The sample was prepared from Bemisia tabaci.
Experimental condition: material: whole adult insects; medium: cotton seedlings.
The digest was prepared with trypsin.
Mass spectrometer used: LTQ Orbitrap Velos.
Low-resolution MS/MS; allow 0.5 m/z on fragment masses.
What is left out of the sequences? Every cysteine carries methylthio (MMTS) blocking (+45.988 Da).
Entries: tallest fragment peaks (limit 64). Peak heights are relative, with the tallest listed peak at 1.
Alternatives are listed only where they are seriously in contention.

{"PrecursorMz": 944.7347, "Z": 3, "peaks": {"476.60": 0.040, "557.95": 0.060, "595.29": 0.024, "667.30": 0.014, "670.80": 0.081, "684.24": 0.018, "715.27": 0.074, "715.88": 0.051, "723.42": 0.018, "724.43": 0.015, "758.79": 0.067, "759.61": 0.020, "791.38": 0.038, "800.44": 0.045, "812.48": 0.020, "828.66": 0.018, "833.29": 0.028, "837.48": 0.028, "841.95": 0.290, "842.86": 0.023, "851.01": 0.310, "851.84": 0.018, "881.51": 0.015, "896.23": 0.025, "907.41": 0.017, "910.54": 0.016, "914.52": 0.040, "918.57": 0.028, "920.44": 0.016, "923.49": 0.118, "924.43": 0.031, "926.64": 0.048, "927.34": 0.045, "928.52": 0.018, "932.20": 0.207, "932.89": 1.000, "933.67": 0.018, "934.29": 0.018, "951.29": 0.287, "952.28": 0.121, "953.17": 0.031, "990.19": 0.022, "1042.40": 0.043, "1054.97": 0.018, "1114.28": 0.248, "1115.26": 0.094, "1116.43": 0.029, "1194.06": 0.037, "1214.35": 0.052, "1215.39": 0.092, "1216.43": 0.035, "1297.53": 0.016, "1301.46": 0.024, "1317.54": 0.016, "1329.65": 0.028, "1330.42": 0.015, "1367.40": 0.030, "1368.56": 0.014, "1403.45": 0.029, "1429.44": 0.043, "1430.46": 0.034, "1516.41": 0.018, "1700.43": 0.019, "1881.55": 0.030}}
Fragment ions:
m/z 595.29: y5
m/z 951.29: y8
m/z 1114.28: y9
m/z 1215.39: y10
m/z 1403.45: y12
m/z 896.23: y17^2
m/z 1042.40: b9
m/z 1214.35: b11
m/z 1301.46: b12
m/z 1429.44: b14
m/z 715.27: b14^2
m/z 1516.41: b15
m/z 758.79: b15^2
m/z 1881.55: b18
m/z 1194.06: b22^2
m/z 1329.65: b25^2
m/z 670.80: b13-H2O^2
m/z 851.01: b17-H2O^2
m/z 932.20: b18-H2O^2
m/z 952.28: y8 13C
m/z 1115.26: y9 13C
m/z 1216.43: y10 13C
m/z 1430.46: b14 13C
Suggested sequence: [Acetyl]-ADVEAHFETGDSGASTTYPMQCSALR
Estimated confidence: 99%
Elemental formula: C117H178N32O44S3
Monoisotopic mass: 2831.1837 Da
Precursor mass error: -0.5 ppm
Cleavages seen: 11 of 25
Protein match: Eukaryotic translation initiation factor 5A (BEMITA_LOCUS852, A0A9P0A196)
Measured neutral mass: 2831.182 Da
Order taken from the database: A1-T9, G10-D11, G13-A14, P19-Q21, S23-L25